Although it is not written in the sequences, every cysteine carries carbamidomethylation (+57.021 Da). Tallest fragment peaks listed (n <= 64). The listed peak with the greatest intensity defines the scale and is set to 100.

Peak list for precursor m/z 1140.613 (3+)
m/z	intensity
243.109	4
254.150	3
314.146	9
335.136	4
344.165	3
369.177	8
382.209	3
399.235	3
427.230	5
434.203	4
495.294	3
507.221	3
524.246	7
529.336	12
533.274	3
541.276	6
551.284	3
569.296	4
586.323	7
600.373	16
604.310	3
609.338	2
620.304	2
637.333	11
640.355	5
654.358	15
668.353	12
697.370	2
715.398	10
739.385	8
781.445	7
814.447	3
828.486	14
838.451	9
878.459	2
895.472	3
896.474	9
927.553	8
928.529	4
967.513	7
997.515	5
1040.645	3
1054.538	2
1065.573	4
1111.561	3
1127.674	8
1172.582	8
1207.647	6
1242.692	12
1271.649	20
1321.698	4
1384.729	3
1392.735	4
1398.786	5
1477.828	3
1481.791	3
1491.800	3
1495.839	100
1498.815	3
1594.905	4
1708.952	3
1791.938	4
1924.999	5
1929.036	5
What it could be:
* GGQAINLPM(ox)VGGPIAVGYNVPGVDSLVLDAPTLAK (99%)
Mods: oxidation on M9
Theoretical neutral mass: 3418.8170 Da
Intensity explained: 68%
Backbone bonds with an ion: 23 of 34
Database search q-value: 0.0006
Species: Streptomyces rimosus
Residues whose order the peaks leave open: G1-Q3, P8-V10, P13-I14, G17-Y18, G22-V23, P31-K35
Assigned peaks:
243.109: b3
254.150: int(VPG)
314.146: b4
335.136: int(GYN)
344.165: int(PM(ox)V)
369.177: int(PGVD)
399.235: a5
427.230: b5
434.203: int(VGYN)
524.246: b6-NH3
529.336: y5
541.276: b6
569.296: int(PGVDSL)
600.373: y6
637.333: b7-NH3
654.358: b7
715.398: y7
828.486: y8
927.553: y9
997.515: b10
1040.645: y10
1054.538: b11
1111.561: b12
1127.674: y11
1242.692: y12
1321.698: b14
1392.735: b15
1398.786: y14
1477.828: y15-H2O
1491.800: b16
1495.839: y15
1594.905: y16
1708.952: y17
1924.999: b20
1929.036: y19

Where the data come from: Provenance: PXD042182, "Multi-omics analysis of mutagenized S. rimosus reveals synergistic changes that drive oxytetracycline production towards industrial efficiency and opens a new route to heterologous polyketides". Sample species: Streptomyces rimosus subsp. rimosus. Recorded for this sample: material: cells. The digestion used trypsin. The instrument was Q Exactive HF. The software merged each recognised isotope cluster into one peak at charge 1.